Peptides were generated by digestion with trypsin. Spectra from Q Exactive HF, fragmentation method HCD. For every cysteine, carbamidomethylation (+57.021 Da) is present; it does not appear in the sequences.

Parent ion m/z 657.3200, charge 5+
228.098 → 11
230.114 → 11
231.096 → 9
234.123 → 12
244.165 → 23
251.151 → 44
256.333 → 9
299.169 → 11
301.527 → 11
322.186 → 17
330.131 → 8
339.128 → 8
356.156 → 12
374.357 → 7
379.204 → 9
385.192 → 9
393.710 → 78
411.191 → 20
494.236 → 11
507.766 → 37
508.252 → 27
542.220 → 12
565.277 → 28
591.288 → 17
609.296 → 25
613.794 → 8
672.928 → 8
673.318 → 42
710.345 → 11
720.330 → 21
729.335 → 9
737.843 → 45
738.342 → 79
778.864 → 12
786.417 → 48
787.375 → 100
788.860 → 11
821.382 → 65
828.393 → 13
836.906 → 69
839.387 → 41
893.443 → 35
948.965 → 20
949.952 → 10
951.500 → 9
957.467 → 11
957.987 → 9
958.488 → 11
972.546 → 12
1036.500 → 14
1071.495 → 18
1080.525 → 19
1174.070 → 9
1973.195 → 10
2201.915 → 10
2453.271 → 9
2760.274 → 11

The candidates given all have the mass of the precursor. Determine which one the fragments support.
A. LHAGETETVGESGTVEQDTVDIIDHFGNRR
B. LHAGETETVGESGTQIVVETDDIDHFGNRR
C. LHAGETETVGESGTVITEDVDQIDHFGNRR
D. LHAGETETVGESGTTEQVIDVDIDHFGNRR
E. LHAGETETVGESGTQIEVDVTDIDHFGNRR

Answer B: LHAGETETVGESGTQIVVETDDIDHFGNRR.

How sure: very strong, 99%
Matched peaks:
* 786.42 = y6
* 393.71 = y6(2+)
* 507.77 = y8(2+)
* 565.28 = y9(2+)
* 673.32 = y11(2+)
* 737.84 = y12(2+)
* 787.38 = y13(2+)
* 836.91 = y14(2+)
* 893.44 = y15(2+)
* 957.47 = y16(2+)
* 1036.50 = y18(2+)
* 251.15 = b2
* 322.19 = b3
* 379.20 = b4
* 508.25 = b5
* 609.30 = b6
* 738.34 = b7
* 839.39 = b8
* 385.19 = y6-NH3(2+)
* 613.79 = y10-H2O(2+)
* 729.34 = y12-NH3(2+)
* 778.86 = y13-NH3(2+)
* 828.39 = y14-NH3(2+)
* 948.97 = y16-NH3(2+)
* 1071.50 = y19-NH3(2+)
* 591.29 = b6-H2O
* 720.33 = b7-H2O
* 821.38 = b8-H2O
* 411.19 = b8-H2O(2+)
* 710.35 = a7
* 230.11 = int. TQ
* 231.10 = int. ET